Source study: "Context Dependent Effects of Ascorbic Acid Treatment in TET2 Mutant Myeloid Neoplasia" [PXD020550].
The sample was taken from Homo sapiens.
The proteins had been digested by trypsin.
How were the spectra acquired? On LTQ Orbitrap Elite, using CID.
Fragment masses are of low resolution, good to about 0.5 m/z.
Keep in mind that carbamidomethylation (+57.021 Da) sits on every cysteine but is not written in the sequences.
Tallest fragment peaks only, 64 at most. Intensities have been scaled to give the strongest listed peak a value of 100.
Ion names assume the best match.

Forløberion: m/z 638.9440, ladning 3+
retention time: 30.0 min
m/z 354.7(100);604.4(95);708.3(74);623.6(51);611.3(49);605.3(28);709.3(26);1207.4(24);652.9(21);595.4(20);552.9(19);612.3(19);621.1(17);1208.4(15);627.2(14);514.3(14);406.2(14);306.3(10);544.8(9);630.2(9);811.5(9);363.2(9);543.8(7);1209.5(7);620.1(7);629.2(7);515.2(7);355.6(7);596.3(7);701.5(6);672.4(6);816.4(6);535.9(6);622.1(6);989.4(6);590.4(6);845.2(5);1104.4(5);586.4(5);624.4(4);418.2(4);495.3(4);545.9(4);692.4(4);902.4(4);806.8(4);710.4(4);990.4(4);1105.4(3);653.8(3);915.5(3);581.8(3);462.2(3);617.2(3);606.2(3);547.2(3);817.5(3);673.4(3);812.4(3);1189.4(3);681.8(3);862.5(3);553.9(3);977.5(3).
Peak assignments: 514.3 -> y4 | 611.3 -> y5 | 306.3 -> y5^2 | 708.3 -> y6 | 354.7 -> y6^2 | 535.9 -> y9^2 | 845.2 -> b7 | 1207.4 -> b10 | 604.4 -> b10^2 | 652.9 -> b11^2 | 806.8 -> b14^2 | 1189.4 -> b10-H2O | 595.4 -> b10-H2O^2 or y15^3 | 612.3 -> y5 13C | 709.3 -> y6 13C | 1208.4 -> b10 13C
Ranking:
1. MHVQEYGSDCPPPNQR, probability 90%
Mods: only the fixed ones; Error: -2.4 ppm; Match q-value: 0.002; Precursor neutral mass: 1913.810 Da; Peptide ends: one end was not made by the enzyme; Residues whose order the peaks leave open: M1-G7, S8-C10, P13-N14, Q15-R16